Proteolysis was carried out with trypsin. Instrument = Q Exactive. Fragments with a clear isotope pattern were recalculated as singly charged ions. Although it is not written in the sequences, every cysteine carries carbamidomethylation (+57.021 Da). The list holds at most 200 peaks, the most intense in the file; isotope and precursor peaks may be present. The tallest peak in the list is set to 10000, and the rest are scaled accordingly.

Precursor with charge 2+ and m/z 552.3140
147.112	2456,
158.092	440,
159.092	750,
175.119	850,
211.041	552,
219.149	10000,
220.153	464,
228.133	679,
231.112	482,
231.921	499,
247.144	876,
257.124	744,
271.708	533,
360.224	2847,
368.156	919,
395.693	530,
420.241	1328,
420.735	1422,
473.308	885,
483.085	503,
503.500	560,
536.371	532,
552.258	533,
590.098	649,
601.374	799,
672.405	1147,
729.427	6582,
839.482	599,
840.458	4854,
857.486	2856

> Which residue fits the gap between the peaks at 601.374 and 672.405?
The peaks are 71.031 apart, matching alanine (A) with residue mass 71.037.

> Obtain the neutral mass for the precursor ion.
1102.613 Da, obtained as 2 × (m/z − 1.00728).

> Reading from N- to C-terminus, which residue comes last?
That is lysine (K).

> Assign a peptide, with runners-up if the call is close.
1. FVQGAQLNVK, 99%

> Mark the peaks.
147.112 → y1
219.149 → a2
220.153 → a2 isotope
228.133 → int. VQ
247.144 → b2
257.124 → int. QGA
360.224 → y3
420.735 → y8-NH3 2+
473.308 → y4
601.374 → y5
672.405 → y6
729.427 → y7
840.458 → y8-NH3
857.486 → y8